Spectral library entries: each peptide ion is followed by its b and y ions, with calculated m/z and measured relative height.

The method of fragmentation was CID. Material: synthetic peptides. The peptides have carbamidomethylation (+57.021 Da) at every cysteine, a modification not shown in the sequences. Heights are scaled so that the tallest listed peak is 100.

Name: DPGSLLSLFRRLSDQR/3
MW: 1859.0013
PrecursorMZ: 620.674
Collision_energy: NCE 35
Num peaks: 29
175.119 1 y1+
213.087 1 b2+
253.122 1 y4++
270.108 1 b3+
303.178 63 y2+
357.140 1 b4+
387.714 1 y6++
418.204 1 y3+
465.765 1 y7++
470.225 1 b5+
505.237 1 y4+
539.299 1 y8++
595.841 1 y9++
639.357 1 y10++
670.341 1 b7+
678.393 1 b12++
695.899 1 y11++
721.909 80 b13++
752.441 1 y12++
779.423 100 b14++
783.425 1 b8+
795.957 1 y13++
824.468 1 y14++
843.452 1 b15++
872.995 1 y15++
930.493 1 b9+
930.523 1 y7+
1086.594 1 b10+
1355.779 1 b12+

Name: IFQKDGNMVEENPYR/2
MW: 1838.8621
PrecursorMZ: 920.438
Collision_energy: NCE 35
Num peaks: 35
261.160 2 b2+
338.182 3 y2+
389.218 12 b3+
435.235 31 y3+
517.260 6 b9++
517.313 6 b4+
519.240 4 y8++
549.278 50 y4+
576.261 1 y9++
632.340 29 b5+
646.303 3 b11++
662.285 1 y11++
678.321 38 y5+
689.362 5 b6+
703.324 1 b12++
726.333 48 y12++
790.362 25 y13++
803.405 10 b7+
807.363 70 y6+
833.383 2 b14++
863.896 38 y14++
906.432 43 y7+
934.445 6 b8+
1033.514 13 b9+
1037.472 31 y8+
1151.515 14 y9+
1162.556 14 b10+
1208.536 92 y10+
1291.599 23 b11+
1323.563 100 y11+
1405.642 18 b12+
1451.658 33 y12+
1502.694 1 b13+
1579.717 4 y13+
1665.758 4 b14+

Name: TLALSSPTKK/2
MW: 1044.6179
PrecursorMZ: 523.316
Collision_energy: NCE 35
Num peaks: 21
147.113 1 y1+
215.139 35 b2+
275.208 1 y2+
286.176 37 b3+
324.190 1 y6++
376.255 2 y3+
380.732 3 y7++
399.260 7 b4+
416.250 81 y8++
450.263 2 b9++
473.308 21 y4+
486.292 4 b5+
560.340 22 y5+
573.324 1 b6+
647.372 66 y6+
670.377 1 b7+
760.456 40 y7+
771.425 1 b8+
831.493 100 y8+
899.520 8 b9+
944.578 1 y9+

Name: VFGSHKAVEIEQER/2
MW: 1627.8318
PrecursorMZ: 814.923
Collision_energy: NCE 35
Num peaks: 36
247.144 1 b2+
304.162 1 y2+
304.166 1 b3+
364.198 1 b7++
391.198 1 b4+
413.732 1 b8++
432.220 9 y3+
451.733 1 y7++
478.253 1 b9++
487.251 1 y8++
528.257 16 b5+
551.299 4 y9++
561.263 10 y4+
599.317 1 b11++
619.828 19 y10++
656.352 33 b6+
663.344 6 y11++
663.346 6 b12++
674.347 26 y5+
691.855 23 y12++
727.389 14 b7+
765.389 19 y13++
803.389 31 y6+
826.457 9 b8+
902.458 43 y7+
955.500 13 b9+
973.495 100 y8+
1068.584 6 b10+
1101.590 43 y9+
1197.626 7 b11+
1238.649 8 y10+
1325.681 3 y11+
1325.685 3 b12+
1382.702 4 y12+
1454.727 5 b13+
1529.771 1 y13+

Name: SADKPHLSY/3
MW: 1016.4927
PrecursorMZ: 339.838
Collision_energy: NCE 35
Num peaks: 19
159.076 18 b2+
182.081 21 y1+
250.129 1 b5++
269.113 5 y2+
274.103 2 b3+
318.659 26 b6++
372.706 2 y6++
375.201 9 b7++
382.197 1 y3+
402.198 1 b4+
418.717 100 b8++
430.219 92 y7++
465.738 25 y8++
499.251 1 b5+
519.256 1 y4+
616.309 3 y5+
636.310 1 b6+
744.404 1 y6+
749.394 1 b7+